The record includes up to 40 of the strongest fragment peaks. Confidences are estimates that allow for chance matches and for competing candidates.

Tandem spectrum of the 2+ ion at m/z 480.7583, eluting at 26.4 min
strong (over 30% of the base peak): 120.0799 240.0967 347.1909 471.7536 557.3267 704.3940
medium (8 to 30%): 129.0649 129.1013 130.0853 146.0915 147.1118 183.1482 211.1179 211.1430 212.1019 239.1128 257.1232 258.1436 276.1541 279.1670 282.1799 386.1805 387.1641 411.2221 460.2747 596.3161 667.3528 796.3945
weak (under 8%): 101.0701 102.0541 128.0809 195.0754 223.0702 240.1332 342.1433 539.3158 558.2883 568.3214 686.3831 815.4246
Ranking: {"QQFPLAEK": 0.99}
Mods: none; Theoretical neutral mass: 959.5076 Da; Error: -5.8 ppm; Explained intensity: 88%; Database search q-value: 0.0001; Order taken from the database: none
Annotated peaks:
557.33  y(5)
120.08  immonium F
240.10  b(2)-NH3
704.39  y(6)
347.19  y(3)
471.75  prec-H2O^2
239.11  b(2)-H2O
147.11  y(1)
386.18  b(3)-H2O
258.14  y(2)-H2O
460.27  y(4)
667.35  b(6)-H2O
596.32  b(5)-H2O
129.10  y(1)-H2O
411.22  int PLAE
276.15  y(2)
130.09  y(1)-NH3
282.18  int PLA
279.17  y(5)^2
211.14  int PL
796.39  b(7)-H2O
183.15  int PL-CO
387.16  b(3)-NH3
257.12  b(2)
101.07  a(1)
686.38  y(6)-H2O
102.05  immonium E
815.42  y(7)-NH3
539.32  y(5)-H2O

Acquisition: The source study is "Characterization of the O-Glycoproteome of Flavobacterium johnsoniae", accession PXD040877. Sampled organism(s): Flavobacterium johnsoniae UW101. Conditions of this sample: strain: UW101; material: soluble fraction; extract: SDS-PAGE gel bands, trypsin digest. Protease: trypsin. The spectra were recorded on Orbitrap Fusion Lumos.